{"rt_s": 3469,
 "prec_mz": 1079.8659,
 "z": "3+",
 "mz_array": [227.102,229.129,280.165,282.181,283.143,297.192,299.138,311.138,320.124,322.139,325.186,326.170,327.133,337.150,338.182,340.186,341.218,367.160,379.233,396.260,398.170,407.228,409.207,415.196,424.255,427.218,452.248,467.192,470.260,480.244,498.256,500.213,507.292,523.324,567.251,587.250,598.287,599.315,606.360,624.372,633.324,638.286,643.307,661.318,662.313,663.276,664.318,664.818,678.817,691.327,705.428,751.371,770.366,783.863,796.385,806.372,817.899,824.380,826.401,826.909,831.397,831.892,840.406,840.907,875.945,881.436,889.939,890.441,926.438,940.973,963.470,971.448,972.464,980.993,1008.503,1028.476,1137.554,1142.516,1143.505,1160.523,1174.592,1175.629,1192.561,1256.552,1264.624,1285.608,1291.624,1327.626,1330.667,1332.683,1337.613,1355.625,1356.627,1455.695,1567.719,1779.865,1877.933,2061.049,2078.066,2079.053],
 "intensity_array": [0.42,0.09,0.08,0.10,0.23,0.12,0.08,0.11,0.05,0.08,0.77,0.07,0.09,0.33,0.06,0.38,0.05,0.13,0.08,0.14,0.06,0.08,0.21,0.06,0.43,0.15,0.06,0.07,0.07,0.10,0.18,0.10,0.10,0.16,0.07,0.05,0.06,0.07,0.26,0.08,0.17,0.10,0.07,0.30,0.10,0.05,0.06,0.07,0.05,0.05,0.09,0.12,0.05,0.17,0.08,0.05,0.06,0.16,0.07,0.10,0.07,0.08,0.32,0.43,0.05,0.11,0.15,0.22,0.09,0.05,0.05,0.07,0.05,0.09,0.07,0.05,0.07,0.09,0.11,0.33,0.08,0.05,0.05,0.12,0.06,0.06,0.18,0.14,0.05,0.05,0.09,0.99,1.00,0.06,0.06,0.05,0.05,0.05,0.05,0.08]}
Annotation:
  337.150 y_3
  500.213 y_4
  663.276 y_5
  1160.523 y_10
  926.438 b_9
  1142.516 b_11
  1256.552 b_13
  1355.625 b_14
  783.863 b_16++
  840.406 b_17++
  889.939 b_18++
  1877.933 b_19
  2078.066 b_21
  1143.505 y_10-NH3
  2079.053 y_20-NH3
  587.250 b_6-H2O
  1192.561 b_13-CH4SO
  1291.624 b_14-CH4SO
  1337.613 b_14-H2O
  831.397 b_17-H2O++
  831.892 b_17-NH3++
  980.993 b_20-H2O++
  320.124 a_3
  1327.626 a_14
  322.139 internal SAY
  325.186 internal PNL
  326.170 internal VPE
  340.186 internal PEL
  398.170 internal AYY
  424.255 internal VPNL
  427.218 internal TVPE
  498.256 internal PELSA
  523.324 internal PNLVV
  624.372 internal PNLVVT
  661.318 internal PELSAY
  840.907 b_17++ iso1
  890.441 b_18++ iso1
  1356.627 b_14 iso1
Proposed peptide: AM[+15.9949]EGTVLAHTDGGVPNLVVTVPELSAYYFGN (90%)
Mods: oxidation on M2
Formula: C145H221N35O47S
Theoretical neutral mass: 3236.5700 Da
Mass error: +1.8 ppm
Intensity explained: 59%
Cleavages seen: 12 of 30
Source protein: Glucose-6-phosphate isomerase (pgi, A3DBX9)
Protein's organism: Acetivibrio thermocellus

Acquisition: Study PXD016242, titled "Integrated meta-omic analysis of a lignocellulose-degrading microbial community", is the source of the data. Sample details: organism: SEM1b microbial consortium (Ruminiclostridium thermocellum, Coprothermobacter proteolyticus, Methanothermobacter thermautotrophicus and others); material: cells from culture; medium: spruce cellulose medium; time: 18 h. Digested with trypsin. Note that the data were acquired on Q Exactive with HCD fragmentation.